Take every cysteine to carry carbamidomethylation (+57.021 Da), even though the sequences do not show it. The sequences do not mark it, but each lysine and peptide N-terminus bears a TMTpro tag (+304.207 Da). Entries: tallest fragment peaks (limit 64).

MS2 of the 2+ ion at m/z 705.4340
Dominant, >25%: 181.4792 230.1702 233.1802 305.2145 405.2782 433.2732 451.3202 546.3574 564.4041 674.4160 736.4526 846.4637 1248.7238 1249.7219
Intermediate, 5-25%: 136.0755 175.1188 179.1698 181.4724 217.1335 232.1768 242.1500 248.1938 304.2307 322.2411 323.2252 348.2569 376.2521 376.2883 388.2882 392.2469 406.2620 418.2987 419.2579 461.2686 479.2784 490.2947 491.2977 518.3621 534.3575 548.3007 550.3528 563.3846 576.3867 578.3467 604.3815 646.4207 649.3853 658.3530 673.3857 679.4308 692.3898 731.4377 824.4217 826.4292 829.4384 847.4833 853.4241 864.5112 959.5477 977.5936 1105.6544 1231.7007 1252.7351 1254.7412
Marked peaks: [(242.1500, "int. LQ"), (305.2145, "whole tag"), (405.2782, "a1"), (433.2732, "b1"), (451.3202, "y1"), (518.3621, "a2"), (546.3574, "b2"), (564.4041, "y2"), (646.4207, "a3"), (674.4160, "b3"), (679.4308, "y3"), (731.4377, "b4"), (736.4526, "y4"), (829.4384, "b5-NH3"), (846.4637, "b5"), (847.4833, "y5-NH3"), (864.5112, "y5"), (959.5477, "b6"), (977.5936, "y6")]
Best match: QLQGDLK [confident]
PTMs: only the fixed ones
Elemental formula: C50[13C]14H110N12[15N]4O18
Precursor mass error: -0.0 ppm
Matched intensity: 53%
Backbone bonds with an ion: 6 of 6
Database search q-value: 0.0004
Precursor neutral mass: 1408.853 Da
Order taken from the database: none

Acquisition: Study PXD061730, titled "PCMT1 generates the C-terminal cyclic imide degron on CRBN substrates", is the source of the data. The study's record names Homo sapiens and Mus musculus. Digestion protease: trypsin. The instrument was Orbitrap Eclipse, and the fragmentation method was HCD.